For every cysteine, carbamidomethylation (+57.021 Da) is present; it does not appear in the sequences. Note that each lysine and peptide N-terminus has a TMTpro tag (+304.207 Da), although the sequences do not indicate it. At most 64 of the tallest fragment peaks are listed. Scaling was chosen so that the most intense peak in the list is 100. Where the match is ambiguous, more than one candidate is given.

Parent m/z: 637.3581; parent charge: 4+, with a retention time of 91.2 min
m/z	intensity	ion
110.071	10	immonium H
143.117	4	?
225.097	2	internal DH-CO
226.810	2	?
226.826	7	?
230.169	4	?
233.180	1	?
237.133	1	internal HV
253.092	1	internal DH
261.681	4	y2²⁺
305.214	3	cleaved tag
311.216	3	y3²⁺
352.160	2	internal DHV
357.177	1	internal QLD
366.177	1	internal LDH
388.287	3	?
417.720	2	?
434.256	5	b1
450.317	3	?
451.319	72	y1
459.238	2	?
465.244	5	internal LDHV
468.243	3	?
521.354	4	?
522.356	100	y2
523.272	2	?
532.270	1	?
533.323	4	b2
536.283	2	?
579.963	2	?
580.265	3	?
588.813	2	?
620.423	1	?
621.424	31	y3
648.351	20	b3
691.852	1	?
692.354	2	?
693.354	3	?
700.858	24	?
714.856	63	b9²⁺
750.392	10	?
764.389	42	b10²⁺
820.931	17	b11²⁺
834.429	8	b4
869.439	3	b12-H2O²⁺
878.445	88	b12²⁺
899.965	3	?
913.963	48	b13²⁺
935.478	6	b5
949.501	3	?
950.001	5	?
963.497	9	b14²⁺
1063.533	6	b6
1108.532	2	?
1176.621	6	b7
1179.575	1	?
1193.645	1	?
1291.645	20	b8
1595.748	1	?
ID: EVDWTQLDHVIDAVVAK, 0.99
Modifications: only the fixed ones
Molecular formula: C103[13C]14H186N24[15N]4O34
Calculated mass: 2545.4037 Da
Error: -0.2 ppm
Intensity explained: 85%
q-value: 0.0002
Measured neutral mass: 2545.403 Da
Order not shown by the fragments: none

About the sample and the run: The proteins had been digested by trypsin. The instrument in this experiment was Orbitrap Fusion Lumos.